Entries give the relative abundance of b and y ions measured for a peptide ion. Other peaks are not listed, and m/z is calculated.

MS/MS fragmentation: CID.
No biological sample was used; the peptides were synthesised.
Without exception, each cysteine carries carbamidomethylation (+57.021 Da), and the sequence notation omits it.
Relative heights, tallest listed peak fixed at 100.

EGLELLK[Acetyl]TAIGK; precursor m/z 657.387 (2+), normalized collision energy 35
- 187.0713; 2 b2
- 204.1343; 40 y2
- 300.1554; 6 b3
- 317.2183; 50 y3
- 386.7500; 2 y7^2
- 388.2554; 41 y4
- 413.2395; 6 b7^2
- 429.1980; 13 b4
- 443.2920; 4 y8^2
- 489.3031; 100 y5
- 499.2819; 1 b9^2
- 507.8133; 6 y9^2
- 542.2820; 23 b5
- 555.8239; 2 b10^2
- 564.3553; 9 y10^2
- 584.3346; 1 b11^2
- 592.8661; 4 y11^2
- 772.4927; 95 y7
- 825.4716; 32 b7
- 885.5768; 54 y8
- 926.5193; 13 b8
- 997.5565; 32 b9
- 1014.6194; 28 y9
- 1110.6405; 82 b10
- 1127.7035; 1 y10
- 1167.6620; 13 b11
- 1184.7249; 2 y11

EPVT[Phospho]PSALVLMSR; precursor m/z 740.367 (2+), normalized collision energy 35
- 262.1510; 12 y2
- 393.1915; 29 y3
- 395.2362; 2 y7^2
- 438.7522; 2 y8^2
- 487.2786; 8 y9^2
- 506.2755; 77 y4
- 507.1851; 22 b4
- 577.7856; 3 y10^2
- 604.2378; 15 b5
- 605.3439; 78 y5
- 627.3198; 11 y11^2
- 675.8462; 9 y12^2
- 691.2698; 100 b6
- 718.4280; 56 y6
- 789.4651; 18 y7
- 875.3911; 1 b8
- 876.4971; 9 y8
- 973.5499; 69 y9
- 974.4594; 31 b9
- 1087.5435; 3 b10
- 1154.5640; 8 y10
- 1253.6323; 2 y11
- 1350.6851; 2 y12

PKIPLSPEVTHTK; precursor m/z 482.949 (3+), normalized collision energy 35
- 226.1550; 11 b2
- 248.1605; 4 y2
- 318.7076; 3 b6^2
- 339.2391; 13 b3
- 367.2340; 4 b7^2
- 385.2194; 2 y3
- 406.2191; 100 y7^2
- 431.7553; 9 b8^2
- 436.2918; 3 b4
- 449.7351; 17 y8^2
- 506.2771; 2 y9^2
- 531.8134; 2 b10^2
- 549.3759; 5 b5
- 554.8035; 36 y10^2
- 585.3355; 11 y5
- 600.3428; 7 b11^2
- 611.3455; 21 y11^2
- 636.4079; 30 b6
- 650.8666; 4 b12^2
- 675.3930; 7 y12^2
- 714.3781; 5 y6
- 811.4308; 15 y7
- 898.4629; 4 y8

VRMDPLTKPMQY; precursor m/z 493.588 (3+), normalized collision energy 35
- 182.0812; 35 y1
- 300.1521; 4 b5^2
- 310.1397; 4 y2
- 356.6942; 20 b6^2
- 384.1915; 6 y6^2
- 387.2173; 2 b3
- 407.2180; 10 b7^2
- 471.2655; 5 b8^2
- 502.2442; 11 b4
- 538.2330; 6 y4
- 585.3121; 11 b10^2
- 599.2970; 11 b5
- 649.3414; 100 b11^2
- 666.3279; 4 y5
- 712.3810; 6 b6
- 767.3756; 17 y6
- 813.4287; 6 b7

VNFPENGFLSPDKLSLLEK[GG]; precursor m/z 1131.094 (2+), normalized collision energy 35
- 361.1870; 2 b3
- 390.1983; 7 y2
- 503.2824; 22 y3
- 578.8323; 3 y9^2
- 587.2824; 6 b5
- 616.3665; 9 y4
- 622.3483; 2 y10^2
- 678.8903; 3 y11^2
- 701.3253; 5 b6
- 703.3985; 12 y5
- 723.3566; 3 b13^2
- 752.4245; 3 y12^2
- 758.3468; 5 b7
- 780.9352; 5 y13^2
- 816.4825; 7 y6
- 823.4147; 2 b15^2
- 837.9567; 5 y14^2
- 879.9567; 1 b16^2
- 902.4780; 6 y15^2
- 905.4152; 6 b8
- 936.4987; 4 b17^2
- 944.5775; 19 y7
- 951.0044; 100 y16^2
- 1001.0200; 13 b18^2
- 1018.4993; 14 b9
- 1024.5386; 65 y17^2
- 1059.6045; 7 y8
- 1081.5601; 11 y18^2
- 1105.5312; 22 b10
- 1156.6572; 43 y9
- 1202.5841; 2 b11
- 1243.6892; 46 y10
- 1317.6110; 6 b12
- 1356.7733; 24 y11
- 1445.7059; 4 b13
- 1503.8417; 7 y12
- 1558.7900; 14 b14
- 1560.8632; 13 y13
- 1645.8220; 10 b15
- 1674.9061; 8 y14
- 1758.9061; 27 b16
- 1871.9902; 32 b17
- 1901.0015; 8 y16